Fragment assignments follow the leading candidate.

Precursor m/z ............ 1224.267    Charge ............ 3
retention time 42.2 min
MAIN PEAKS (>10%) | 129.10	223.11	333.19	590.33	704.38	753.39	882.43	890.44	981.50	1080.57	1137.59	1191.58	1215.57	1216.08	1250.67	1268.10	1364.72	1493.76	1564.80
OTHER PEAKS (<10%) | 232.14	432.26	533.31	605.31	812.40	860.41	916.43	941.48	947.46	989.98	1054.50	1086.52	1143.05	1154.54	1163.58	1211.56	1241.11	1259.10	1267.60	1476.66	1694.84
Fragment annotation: y2 +GR 232.14, y3 +T 333.19, y4 +V 432.26, y5 +T 533.31, y6 +G 590.33, y7 +Y 753.39, y8 +E 882.43, y9 +V 981.50, y10 +V 1080.57, y11 +G 1137.59, y12 +L 1250.67, y13 +N 1364.72, y14 +E 1493.76, y15 +A 1564.80, b5 605.31, b6 +V 704.38, b8 +GE 890.44, b9 +G 947.46, b11 +PF 1191.58, b23 2+ 1267.60, a2 223.11, a11 1163.58, b23 2+ iso1 1268.10
Best hit: SYPTRVGEGPFPTEMSLQEAENLGVVEYGTVTGR
Confidence in the match: very high
Modifications: none
Molecular formula: C160H248N42O55S
Calculated mass: 3669.7621 Da
Explained intensity: 77%
Bonds covered: 19 of 33
Protein's organism: Methanococcus maripaludis
Observed mass: 3669.779 Da

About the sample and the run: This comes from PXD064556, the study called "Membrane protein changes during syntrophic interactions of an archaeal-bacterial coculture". Organisms in this study: Nitratidesulfovibrio vulgaris str. Hildenborough and Methanococcus maripaludis S2. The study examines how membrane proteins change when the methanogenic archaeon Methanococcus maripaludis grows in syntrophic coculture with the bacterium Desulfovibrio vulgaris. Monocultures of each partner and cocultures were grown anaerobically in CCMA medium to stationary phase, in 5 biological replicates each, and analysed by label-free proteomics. Sample details: treatment: monoculture; material: whole cells; medium: CCMA medium, anaerobic, 37 °C; time: stationary phase. Digested with trypsin. The instrument in this experiment was Orbitrap Exploris 480; ions were fragmented by HCD.